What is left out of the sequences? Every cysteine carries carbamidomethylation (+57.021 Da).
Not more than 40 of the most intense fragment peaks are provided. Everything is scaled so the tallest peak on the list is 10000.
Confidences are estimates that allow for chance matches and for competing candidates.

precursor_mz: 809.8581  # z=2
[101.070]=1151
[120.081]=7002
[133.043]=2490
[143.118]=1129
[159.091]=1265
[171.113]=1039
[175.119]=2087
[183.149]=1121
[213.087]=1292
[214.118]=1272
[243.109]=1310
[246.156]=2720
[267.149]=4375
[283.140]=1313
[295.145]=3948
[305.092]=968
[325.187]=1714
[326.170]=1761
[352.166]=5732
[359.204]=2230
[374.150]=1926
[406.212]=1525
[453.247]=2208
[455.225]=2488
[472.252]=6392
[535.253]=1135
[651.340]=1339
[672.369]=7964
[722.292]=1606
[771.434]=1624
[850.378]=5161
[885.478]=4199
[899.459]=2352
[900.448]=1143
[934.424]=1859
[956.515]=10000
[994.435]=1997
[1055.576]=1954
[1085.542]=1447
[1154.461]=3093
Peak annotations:
- 120.081: F immonium
- 133.043: C(cam) immonium
- 267.149: a(2)
- 295.145: b(2)
- 305.092: int CGS
- 352.166: b(3)
- 406.212: y(3)
- 535.253: y(4)
- 850.378: y(7)
- 994.435: y(9)
- 1154.461: y(10)
Ranking: {"FFGICGSPSMECVK": 0.99}
Chemical formula: C70H107N17O21S3; Share of listed intensity explained: 35%; Bonds covered: 7 of 13; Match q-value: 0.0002; Protein: DUF4418 domain-containing protein (TPE_0934, S5ZTF9); Residues: 107-120; Precursor neutral mass: 1617.702 Da; Order not shown by the fragments: G6-S7, P8-M10, C12-K14
Likely interfering peptide: VNCYGQPTPLNQVANVSIPEAR, 3+, precursor 809.74. Ions: y(1) 175.119, b(2) 214.118, y(2) 246.156, b(3) 374.150, y(4) 472.252, y(6) 672.369, b(6) 722.292, y(7) 771.434, y(8) 885.478, y(9) 956.515

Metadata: Conditions of this sample: organism: Treponema pedis; material: cell pellet. The protease used was trypsin. The spectra were recorded on Q Exactive.